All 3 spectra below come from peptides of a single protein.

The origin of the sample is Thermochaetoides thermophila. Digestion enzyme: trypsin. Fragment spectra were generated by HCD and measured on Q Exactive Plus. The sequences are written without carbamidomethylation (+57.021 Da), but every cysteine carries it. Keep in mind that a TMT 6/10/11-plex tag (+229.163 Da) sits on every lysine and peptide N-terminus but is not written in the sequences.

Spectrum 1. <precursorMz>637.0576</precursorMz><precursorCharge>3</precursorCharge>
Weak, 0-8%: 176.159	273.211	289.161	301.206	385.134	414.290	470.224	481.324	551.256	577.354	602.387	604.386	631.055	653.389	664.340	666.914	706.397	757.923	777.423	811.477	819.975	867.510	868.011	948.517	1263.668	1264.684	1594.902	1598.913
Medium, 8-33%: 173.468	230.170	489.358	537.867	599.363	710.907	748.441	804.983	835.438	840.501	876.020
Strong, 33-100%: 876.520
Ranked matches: {"ALYEEIKDKL": 0.99}
Explained peaks: 230.170 is tag ion; 273.211 is a1; 301.206 is b1; 414.290 is b2; 481.324 is y4++; 489.358 is y2; 537.867 is y5++; 577.354 is b3; 602.387 is y6++; 604.386 is y3; 631.055 is precursor-H2O+++; 653.389 is b7++; 666.914 is y7++; 706.397 is b4; 710.907 is b8++; 748.441 is y8++; 804.983 is y9++; 835.438 is b5; 948.517 is b6

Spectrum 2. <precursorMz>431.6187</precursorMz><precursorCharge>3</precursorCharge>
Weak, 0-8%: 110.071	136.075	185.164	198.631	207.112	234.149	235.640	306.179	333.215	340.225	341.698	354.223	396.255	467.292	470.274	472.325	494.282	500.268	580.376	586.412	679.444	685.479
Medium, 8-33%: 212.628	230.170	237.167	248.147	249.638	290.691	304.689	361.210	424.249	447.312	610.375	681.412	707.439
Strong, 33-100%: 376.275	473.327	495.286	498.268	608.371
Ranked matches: {"GHALVIPK": 0.99}
Explained peaks: 110.071 is immonium H; 212.628 is b2++; 230.170 is tag ion; 237.167 is y2++; 248.147 is b3++; 304.689 is b4++; 354.223 is b5++; 376.275 is y1; 396.255 is a2; 424.249 is b2; 467.292 is a3; 473.327 is y2; 495.286 is b3; 580.376 is a4; 586.412 is y3; 608.371 is b4; 679.444 is a5; 685.479 is y4; 707.439 is b5

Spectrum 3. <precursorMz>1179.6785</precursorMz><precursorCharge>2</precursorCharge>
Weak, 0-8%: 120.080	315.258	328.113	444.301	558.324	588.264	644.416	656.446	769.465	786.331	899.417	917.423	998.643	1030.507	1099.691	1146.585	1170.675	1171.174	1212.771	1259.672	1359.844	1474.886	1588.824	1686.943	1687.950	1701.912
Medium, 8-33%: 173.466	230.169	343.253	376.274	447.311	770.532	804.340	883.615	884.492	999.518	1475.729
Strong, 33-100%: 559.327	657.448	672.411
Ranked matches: {"LTDIPDDFLTDILPIAK": 0.99}
Explained peaks: 120.080 is immonium F; 230.169 is tag ion; 315.258 is a1; 328.113 is internal-PDD; 343.253 is b1; 376.274 is y1; 444.301 is b2; 447.311 is y2; 559.327 is b3; 588.264 is internal-PDDFL; 644.416 is a4; 657.448 is y4; 672.411 is b4; 769.465 is b5; 770.532 is y5; 883.615 is y6; 884.492 is b6; 998.643 is y7; 999.518 is b7; 1099.691 is y8; 1146.585 is b8; 1170.675 is precursor-H2O++; 1171.174 is precursor-NH3++; 1212.771 is y9; 1259.672 is b9; 1359.844 is y10; 1588.824 is b12; 1686.943 is y13; 1687.950 is y13 13C; 1701.912 is b13

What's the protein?
Adenosine 5'-monophosphoramidase HNT1 (CTHT_0017560, G0S2K6, Chaetomium thermophilum).

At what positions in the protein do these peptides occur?
GHALVIPK (40-47), LTDIPDDFLTDILPIAK (53-69), ALYEEIKDKL (127-136).

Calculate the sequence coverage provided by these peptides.
Coverage by residue: 35 of 136 (26%).